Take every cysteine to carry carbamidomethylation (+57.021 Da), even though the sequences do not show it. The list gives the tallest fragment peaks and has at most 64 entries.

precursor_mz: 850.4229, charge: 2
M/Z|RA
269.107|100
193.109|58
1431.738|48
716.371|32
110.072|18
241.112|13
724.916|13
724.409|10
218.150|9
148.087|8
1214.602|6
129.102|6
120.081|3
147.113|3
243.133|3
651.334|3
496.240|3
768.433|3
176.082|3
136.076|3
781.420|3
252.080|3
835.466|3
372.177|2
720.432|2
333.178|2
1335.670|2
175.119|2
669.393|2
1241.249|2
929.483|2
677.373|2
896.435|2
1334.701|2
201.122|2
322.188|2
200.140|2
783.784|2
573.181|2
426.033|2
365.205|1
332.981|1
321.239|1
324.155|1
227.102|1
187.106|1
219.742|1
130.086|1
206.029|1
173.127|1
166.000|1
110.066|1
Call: HMPPEVLDTFSIDAK
ID confidence: 99%
Protein: Protocadherin-12 (PCDH12, Q9NPG4)
Fragment annotation: 147.11: y1, 218.15: y2, 333.18: y3, 896.44: y8, 1431.74: y13, 716.37: y13 2+, 269.11: b2, 129.10: y1-H2O, 130.09: y1-NH3, 200.14: y2-H2O, 201.12: y2-NH3, 241.11: a2, 227.10: PE internal, 324.16: PPE internal, 651.33: PPEVLD internal, 110.07: H immonium, 120.08: F immonium

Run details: Taxon: Homo sapiens. The enzyme used for digestion was trypsin. Fragmentation was done with HCD.